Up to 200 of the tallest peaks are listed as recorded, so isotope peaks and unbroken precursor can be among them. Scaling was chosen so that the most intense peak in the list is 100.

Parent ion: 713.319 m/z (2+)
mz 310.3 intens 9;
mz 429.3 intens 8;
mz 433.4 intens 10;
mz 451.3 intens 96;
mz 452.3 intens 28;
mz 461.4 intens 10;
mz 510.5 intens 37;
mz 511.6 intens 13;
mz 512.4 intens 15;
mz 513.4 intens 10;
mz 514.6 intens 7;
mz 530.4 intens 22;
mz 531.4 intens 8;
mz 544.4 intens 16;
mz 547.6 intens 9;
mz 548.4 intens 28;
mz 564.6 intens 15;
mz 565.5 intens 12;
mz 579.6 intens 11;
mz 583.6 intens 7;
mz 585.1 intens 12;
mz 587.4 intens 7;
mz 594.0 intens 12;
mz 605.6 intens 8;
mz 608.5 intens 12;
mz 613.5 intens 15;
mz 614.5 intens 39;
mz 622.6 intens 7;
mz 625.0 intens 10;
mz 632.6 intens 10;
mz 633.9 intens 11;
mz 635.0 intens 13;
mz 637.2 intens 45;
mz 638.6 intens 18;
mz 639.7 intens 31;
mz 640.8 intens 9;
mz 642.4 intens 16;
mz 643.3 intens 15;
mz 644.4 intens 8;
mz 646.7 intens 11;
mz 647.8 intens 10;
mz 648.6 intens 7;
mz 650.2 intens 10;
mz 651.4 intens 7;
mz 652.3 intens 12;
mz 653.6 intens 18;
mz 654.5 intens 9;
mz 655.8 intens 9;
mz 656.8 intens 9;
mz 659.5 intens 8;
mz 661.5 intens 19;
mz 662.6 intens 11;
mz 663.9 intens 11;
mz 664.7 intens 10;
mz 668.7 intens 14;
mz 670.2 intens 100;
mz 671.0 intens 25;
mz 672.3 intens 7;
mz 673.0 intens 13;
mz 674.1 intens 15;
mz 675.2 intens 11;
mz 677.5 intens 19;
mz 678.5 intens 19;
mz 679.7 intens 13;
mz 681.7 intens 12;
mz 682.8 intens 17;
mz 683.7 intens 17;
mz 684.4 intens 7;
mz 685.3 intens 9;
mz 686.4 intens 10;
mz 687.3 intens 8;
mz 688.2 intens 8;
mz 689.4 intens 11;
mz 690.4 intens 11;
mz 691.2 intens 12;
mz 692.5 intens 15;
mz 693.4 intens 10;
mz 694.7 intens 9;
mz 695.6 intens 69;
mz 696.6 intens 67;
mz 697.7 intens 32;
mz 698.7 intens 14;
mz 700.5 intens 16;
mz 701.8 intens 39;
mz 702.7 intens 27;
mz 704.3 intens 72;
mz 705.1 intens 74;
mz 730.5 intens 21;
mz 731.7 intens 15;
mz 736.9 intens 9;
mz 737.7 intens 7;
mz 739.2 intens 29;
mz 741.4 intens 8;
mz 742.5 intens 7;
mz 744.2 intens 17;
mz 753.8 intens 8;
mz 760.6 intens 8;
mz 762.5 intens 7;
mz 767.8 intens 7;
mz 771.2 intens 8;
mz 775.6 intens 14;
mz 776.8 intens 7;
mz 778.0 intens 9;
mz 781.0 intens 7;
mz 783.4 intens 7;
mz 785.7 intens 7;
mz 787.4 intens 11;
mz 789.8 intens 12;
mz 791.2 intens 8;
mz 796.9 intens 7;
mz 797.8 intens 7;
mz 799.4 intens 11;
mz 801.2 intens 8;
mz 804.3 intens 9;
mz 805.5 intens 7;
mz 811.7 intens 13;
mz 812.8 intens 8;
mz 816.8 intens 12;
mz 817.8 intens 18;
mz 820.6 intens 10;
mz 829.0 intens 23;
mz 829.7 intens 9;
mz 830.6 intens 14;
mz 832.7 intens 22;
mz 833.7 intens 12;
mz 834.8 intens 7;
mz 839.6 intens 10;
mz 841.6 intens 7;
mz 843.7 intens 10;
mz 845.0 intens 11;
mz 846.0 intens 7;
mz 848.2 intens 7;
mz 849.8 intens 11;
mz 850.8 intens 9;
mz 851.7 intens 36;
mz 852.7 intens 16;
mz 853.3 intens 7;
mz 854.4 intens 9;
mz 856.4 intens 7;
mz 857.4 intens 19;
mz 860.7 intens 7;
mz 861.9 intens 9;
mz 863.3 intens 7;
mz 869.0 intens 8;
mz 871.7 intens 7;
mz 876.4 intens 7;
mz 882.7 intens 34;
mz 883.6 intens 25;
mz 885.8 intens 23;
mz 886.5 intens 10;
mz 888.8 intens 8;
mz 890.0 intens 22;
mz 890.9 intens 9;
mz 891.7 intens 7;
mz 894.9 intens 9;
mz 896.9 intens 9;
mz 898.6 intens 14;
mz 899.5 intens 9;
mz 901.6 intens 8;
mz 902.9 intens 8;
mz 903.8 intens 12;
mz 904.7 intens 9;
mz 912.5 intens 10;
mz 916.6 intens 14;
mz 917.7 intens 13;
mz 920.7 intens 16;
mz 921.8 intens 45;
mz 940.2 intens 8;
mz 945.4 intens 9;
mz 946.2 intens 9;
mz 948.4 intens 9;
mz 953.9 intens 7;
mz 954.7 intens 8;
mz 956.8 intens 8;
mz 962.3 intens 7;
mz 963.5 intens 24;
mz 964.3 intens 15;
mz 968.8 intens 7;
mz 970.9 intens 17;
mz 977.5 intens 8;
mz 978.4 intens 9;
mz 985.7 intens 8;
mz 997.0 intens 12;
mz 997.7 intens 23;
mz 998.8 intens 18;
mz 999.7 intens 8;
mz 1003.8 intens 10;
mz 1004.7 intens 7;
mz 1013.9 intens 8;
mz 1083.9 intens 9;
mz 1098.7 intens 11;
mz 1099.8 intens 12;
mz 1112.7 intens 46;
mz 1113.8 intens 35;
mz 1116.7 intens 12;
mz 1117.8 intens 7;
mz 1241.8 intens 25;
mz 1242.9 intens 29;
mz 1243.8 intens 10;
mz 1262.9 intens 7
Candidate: SPEDDWWSIYK
Chance of being right: 0.99
Theoretical neutral mass: 1424.6248 Da | Backbone bonds with an ion: 8 of 10 | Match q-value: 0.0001 | Residues whose order the peaks leave open: S8-I9, Y10-K11
Labelled peaks:
- 670.2: y10^2
- 704.3: parent-18^2
- 696.6: y5
- 1112.7: y8
- 510.5: y4
- 1113.8: y8 isotope
- 882.7: y6
- 697.7: y5 isotope
- 1241.8: y9
- 997.7: y7
- 730.5: b6
- 998.8: y7 isotope
- 544.4: b5
- 916.6: b7
- 511.6: y4 isotope
- 1116.7: b9
- 310.3: y2
- 429.3: b4
- 1117.8: b9 isotope

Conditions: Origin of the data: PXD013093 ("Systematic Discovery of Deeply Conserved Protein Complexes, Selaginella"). Sample: Selaginella moellendorffii. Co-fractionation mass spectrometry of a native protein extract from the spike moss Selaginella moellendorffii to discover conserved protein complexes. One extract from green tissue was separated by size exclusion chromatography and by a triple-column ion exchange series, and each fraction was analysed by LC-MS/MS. Experimental condition: run type: fraction series; material: green tissue; extract: native protein extract, size exclusion chromatography; fraction: SEC fraction 20. The peptides come from proteins digested with trypsin. The data come from Orbitrap Fusion Lumos. Fragment masses are of low resolution, good to about 0.5 m/z.